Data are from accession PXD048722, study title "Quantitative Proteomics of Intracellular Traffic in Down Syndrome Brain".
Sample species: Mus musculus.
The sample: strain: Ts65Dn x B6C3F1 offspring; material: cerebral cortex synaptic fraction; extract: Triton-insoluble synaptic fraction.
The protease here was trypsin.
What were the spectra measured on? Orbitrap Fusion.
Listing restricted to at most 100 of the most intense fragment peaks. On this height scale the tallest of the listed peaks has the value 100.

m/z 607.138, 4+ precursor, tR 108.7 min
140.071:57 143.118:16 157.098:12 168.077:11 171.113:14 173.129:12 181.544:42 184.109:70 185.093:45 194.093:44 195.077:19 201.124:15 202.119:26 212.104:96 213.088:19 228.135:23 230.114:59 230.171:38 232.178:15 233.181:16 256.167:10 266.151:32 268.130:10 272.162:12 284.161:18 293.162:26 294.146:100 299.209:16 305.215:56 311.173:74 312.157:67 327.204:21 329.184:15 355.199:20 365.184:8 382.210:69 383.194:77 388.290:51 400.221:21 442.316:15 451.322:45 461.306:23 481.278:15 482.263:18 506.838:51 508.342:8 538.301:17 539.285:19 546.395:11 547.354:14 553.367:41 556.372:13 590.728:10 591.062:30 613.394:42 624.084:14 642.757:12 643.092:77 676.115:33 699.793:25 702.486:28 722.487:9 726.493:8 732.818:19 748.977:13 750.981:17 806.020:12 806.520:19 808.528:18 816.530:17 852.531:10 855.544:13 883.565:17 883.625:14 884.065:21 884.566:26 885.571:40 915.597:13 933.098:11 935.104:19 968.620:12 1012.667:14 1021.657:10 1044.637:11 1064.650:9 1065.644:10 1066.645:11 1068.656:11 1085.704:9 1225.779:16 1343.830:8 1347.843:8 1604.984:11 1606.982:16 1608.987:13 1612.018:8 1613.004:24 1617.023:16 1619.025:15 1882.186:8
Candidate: QTVAVGVIK[+304.2071]NVEK[+304.2071]K[+304.2071] - very high
Molecular formula: C91[13C]21H196N22[15N]6O29
Matched intensity: 52%
Bond coverage: 12 of 13
Source protein: Elongation factor 1-alpha 2 (Eef1a2, P62631)
Protein positions: 431-444
Residues the ladder does not order: Q1-T2
Ions assigned: b2-H2O+ 212.104 | b4-NH3+ 383.194 | y9+++ 643.092 | b3-H2O+ 311.173 | b4-H2O+ 382.210 | b3-NH3+ 312.157 | b2+ 230.114 | cleaved tag 305.215 | y3++ 506.838 | y1+ 451.322 | y5++ 613.394 | y6+++ 553.367 | y10+++ 676.115 | y7+++ 591.062 | internal GVIK[+304.2071] 702.486 | a2+ 202.119 | y11+++ 699.793 | internal AVG 228.135 | internal VAVG 327.204 | b4+ 400.221 | b2-NH3+ 213.088 | y12+++ 732.818 | b6-NH3+ 539.285 | b5-NH3+ 482.263 | b6-H2O+ 538.301 | internal VA-CO 143.118 | y5+ 1225.779 | y2++ 442.316 | internal TV 201.124 | b3+ 329.184 | b5-H2O+ 481.278 | internal K[+304.2071]N 547.354 | y8+++ 624.084 | y2+ 883.625 | internal VA 171.113 | y3+ 1012.667 | y4++ 556.372 | internal VG 157.098 | internal TVA 272.162 | internal TV-CO 173.129 | internal IK[+304.2071] 546.395 | internal VGV 256.167